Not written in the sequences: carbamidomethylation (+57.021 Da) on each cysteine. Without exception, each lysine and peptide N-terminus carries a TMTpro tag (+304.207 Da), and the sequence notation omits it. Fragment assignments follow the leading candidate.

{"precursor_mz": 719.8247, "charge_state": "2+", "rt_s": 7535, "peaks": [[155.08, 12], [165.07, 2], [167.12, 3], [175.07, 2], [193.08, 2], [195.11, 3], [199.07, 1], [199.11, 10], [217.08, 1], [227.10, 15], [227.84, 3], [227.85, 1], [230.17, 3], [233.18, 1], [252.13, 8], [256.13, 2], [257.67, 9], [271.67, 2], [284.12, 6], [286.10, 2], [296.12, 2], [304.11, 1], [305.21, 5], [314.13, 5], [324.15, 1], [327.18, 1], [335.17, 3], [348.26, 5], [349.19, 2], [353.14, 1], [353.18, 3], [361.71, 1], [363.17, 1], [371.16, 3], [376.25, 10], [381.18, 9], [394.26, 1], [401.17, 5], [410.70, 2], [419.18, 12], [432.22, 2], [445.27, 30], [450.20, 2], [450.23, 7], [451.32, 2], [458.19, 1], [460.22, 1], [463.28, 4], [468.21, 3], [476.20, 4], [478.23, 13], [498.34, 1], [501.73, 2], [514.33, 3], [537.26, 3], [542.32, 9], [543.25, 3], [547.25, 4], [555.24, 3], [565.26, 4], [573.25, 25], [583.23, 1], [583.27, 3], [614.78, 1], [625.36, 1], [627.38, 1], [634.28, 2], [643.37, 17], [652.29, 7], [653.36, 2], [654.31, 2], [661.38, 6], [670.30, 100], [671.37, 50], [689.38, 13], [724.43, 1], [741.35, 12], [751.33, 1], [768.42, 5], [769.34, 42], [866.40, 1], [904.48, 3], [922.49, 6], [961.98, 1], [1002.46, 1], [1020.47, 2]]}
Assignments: 670.30 is y7 | 671.37 is b4-H3PO4 | 769.34 is b4 | 445.27 is b2-H3PO4 | 573.25 is y6 | 227.10 is int. PE | 478.23 is int. PEPPG | 741.35 is a4 | 155.08 is int. PG | 419.18 is y4 | 376.25 is b1 | 199.11 is int. PE-CO | 381.18 is int. EPPG | 542.32 is b3-H3PO4 | 252.13 is int. PPG | 652.29 is y7-H2O | 284.12 is int. GPE | 922.49 is b7-H3PO4 | 768.42 is b5-H3PO4 | 314.13 is int. PES | 401.17 is y4-H2O | 348.26 is a1 | 305.21 is tag ion | 565.26 is int. PPGPES | 476.20 is y5 | 543.25 is b2 | 195.11 is int. PP | 371.16 is int. GPES | 468.21 is int. PGPES | 555.24 is y6-H2O | 167.12 is int. PP-CO | 296.12 is int. PES-H2O | 1020.47 is b7 | 193.08 is y2 | 175.07 is y2-H2O | 349.19 is int. PPGP | 217.08 is int. ES | 458.19 is y5-H2O | 751.33 is b4-H2O | 199.07 is int. ES-H2O | 1002.46 is b7-H2O | 304.11 is y3-H2O | 866.40 is b5 | 324.15 is int. PEP
Proposed sequence: AS[+79.9663]PEPPGPESS
Assignment confidence: very strong
Modified residues: phosphorylation on S2; Molecular formula: C52[13C]7H93N12[15N]2O25P; Theoretical neutral mass: 1437.6349 Da; Error: -0.1 ppm; Share of listed intensity explained: 79%; Cleavages seen: 7 of 10; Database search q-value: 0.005; Species: Homo sapiens; Cleavage: one end was not made by the enzyme; Residues the ladder does not order: P3-E4, P8-E9

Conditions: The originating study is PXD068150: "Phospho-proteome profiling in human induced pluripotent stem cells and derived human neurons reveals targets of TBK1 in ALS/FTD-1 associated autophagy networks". Sample origin: Homo sapiens. Recorded for this sample: method: TMTpro 18-plex, Orbitrap HCD MS2. Proteolysis: trypsin. The method of fragmentation was HCD.